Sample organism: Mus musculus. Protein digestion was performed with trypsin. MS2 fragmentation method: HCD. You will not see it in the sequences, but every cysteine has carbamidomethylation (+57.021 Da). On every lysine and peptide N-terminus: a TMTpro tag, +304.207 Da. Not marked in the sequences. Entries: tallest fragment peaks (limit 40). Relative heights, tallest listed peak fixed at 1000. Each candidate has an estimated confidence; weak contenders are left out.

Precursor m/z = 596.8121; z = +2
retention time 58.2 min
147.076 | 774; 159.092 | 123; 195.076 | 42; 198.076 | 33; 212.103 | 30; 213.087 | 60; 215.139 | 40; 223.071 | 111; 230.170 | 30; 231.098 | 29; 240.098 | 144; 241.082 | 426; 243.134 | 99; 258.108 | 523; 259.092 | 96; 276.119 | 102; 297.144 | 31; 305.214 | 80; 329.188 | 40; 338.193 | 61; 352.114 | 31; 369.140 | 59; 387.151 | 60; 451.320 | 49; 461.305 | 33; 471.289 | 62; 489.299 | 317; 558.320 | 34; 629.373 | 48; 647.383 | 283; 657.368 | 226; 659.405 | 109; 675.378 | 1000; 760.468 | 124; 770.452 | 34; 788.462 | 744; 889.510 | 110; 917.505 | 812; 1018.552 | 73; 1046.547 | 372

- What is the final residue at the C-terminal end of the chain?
  Glutamine, Q.

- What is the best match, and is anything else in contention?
  1) PSWLEEQ (confidence 98%)

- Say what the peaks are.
  - 675.378: b(3)
- 917.505: b(5)
- 147.076: y(1)
- 788.462: b(4)
- 258.108: y(2)-H2O
- 1046.547: b(6)
- 489.299: b(2)
- 647.383: a(3)
- 657.368: b(3)-H2O
- 760.468: a(4)
- 159.092: imm W
- 889.510: a(5)
- 276.119: y(2)
- 243.134: LE internal
- 259.092: y(2)-NH3
- 305.214: whole tag
- 1018.552: a(6)
- 471.289: b(2)-H2O
- 387.151: y(3)-H2O
- 215.139: LE-CO internal
- 770.452: b(4)-H2O
- 461.305: a(2)